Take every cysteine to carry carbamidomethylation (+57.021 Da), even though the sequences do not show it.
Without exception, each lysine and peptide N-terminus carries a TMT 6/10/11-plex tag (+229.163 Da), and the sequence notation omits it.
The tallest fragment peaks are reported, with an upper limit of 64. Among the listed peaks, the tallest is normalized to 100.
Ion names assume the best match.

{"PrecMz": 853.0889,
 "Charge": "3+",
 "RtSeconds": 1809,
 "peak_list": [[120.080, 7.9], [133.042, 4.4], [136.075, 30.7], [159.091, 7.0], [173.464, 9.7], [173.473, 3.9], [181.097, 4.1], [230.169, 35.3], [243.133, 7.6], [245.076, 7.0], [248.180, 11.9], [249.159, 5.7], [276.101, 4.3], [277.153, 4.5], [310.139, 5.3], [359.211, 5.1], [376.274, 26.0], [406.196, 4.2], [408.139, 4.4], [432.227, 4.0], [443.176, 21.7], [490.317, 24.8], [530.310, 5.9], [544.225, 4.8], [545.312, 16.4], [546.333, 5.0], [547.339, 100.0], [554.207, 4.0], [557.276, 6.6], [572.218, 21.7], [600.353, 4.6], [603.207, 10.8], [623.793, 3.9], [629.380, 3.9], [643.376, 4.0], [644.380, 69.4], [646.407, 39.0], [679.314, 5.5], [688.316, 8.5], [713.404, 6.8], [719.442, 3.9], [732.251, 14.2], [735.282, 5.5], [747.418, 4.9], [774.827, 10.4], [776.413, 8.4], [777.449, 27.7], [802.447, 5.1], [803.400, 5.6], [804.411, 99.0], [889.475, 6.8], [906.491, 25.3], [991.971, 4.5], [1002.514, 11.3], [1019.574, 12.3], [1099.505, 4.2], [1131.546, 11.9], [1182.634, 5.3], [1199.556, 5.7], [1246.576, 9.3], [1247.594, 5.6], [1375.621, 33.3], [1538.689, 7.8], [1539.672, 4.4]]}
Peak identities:
  547.339 y3+
  804.411 b5+
  644.380 b4+
  646.407 y4+
  230.169 whole tag
  1375.621 b10+
  136.075 Imm-Y
  777.449 y5+
  376.274 y1+
  906.491 y6+
  490.317 y2+
  443.176 int. PTED
  572.218 int. PTEDE
  545.312 b3+
  1019.574 y7+
  1131.546 b8+
  1002.514 b7+
  1246.576 b9+
  776.413 a5+
  1538.689 b11+
  243.133 int. LE
  245.076 int. ED
  530.310 y3-NH3+
  249.159 int. YL-CO
  735.282 int. PTEDEY
  1182.634 y8+
  277.153 int. YL
  133.042 Imm-C(cam)
  408.139 int. DEY
  406.196 int. EYL
  432.227 b2+
  629.380 y4-NH3+
Assignment: DSLVCPTEDEYLEMVGNK
Chance of being right: 0.99
PTMs: only the fixed ones
Calculated mass: 2556.2493 Da
Precursor mass error: -1.7 ppm
Intensity explained: 78%
Bond coverage: 15 of 17
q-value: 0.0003
From protein: Geranylgeranyl pyrophosphate synthetase (GGPP synthetase)-like protein (CTHT_0051360, G0SDD1)
Position in protein: 264-281
Neutral mass: 2556.245 Da
Residues whose order the peaks leave open: D1-S2, P6-T7

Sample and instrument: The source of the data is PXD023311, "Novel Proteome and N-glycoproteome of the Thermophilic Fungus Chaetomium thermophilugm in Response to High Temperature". The sample was sourced from Thermochaetoides thermophila. Recorded for this sample: strain: CGMCC 3.17990; material: mycelium; medium: CCM medium; time: 3 days growth; temperature: 30, 50 and 55 °C mixed in one TMT set; fraction: 6. Digestion enzyme: trypsin. Instrument: Q Exactive Plus; fragmentation: HCD.